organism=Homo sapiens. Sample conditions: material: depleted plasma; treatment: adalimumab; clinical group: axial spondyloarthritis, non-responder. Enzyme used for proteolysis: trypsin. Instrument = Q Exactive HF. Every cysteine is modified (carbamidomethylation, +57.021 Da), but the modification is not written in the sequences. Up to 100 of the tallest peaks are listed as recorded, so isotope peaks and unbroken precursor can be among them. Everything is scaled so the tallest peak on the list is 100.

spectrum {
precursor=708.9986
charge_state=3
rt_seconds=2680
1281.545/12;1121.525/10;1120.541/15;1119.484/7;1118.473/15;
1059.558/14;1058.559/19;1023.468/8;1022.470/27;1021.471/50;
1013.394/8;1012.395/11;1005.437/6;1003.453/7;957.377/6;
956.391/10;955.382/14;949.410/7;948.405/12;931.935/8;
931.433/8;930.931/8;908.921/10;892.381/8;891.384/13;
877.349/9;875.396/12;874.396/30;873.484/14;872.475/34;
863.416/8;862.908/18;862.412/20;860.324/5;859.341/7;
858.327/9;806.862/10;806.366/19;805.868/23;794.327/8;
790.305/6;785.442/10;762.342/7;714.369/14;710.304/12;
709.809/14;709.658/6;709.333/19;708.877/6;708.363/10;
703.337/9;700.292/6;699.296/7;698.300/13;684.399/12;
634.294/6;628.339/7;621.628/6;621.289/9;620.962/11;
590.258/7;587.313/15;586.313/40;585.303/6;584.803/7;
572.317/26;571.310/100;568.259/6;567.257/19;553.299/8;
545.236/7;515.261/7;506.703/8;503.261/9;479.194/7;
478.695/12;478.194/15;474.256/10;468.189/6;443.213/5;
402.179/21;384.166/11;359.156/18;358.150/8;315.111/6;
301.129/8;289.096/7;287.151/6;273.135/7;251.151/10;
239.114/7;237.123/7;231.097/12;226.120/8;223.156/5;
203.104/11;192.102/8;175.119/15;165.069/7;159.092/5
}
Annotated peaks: 1021.471 y7, 586.313 y4, 874.396 y6, 1022.470 y7 13C, 805.868 y12(2+), 402.179 b3, 862.412 y13(2+), 806.366 y12(2+) 13C, 862.908 y13(2+) 13C, 587.313 y4 13C, 175.119 y1, 1120.541 y8, 714.369 y5, 875.396 y6 13C, 620.962 y14(3+), 384.166 b3-H2O, 806.862 y12(2+) 13C2, 877.349 b7, 1023.468 y7 13C2, 930.931 y14(2+), 863.416 y13(2+) 13C2, 931.433 y14(2+) 13C, 931.935 y14(2+) 13C2, 515.261 b4, 762.342 y11(2+), 859.341 b7-H2O, 237.123 a2, 1005.437 b8, 159.092 W immonium
Plausible peptides:
#1 YTHLSCDKVFCQPWQR 0.99
Cleavages seen: 11 of 15 | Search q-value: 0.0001 | Protein match: Complement factor I (CFI, P05156) | Observed mass: 2123.974 Da | Order not fixed by the main ion series: Y1-T2, C6-D7, P13-Q15
Apparently also in the isolation window: EDSCQLGYSAGPCMGM[Oxidation]TSR (3+), giving 567.257 y5, 698.300 y6, 790.305 b7, 858.327 y7, 955.382 y8, 1012.395 y9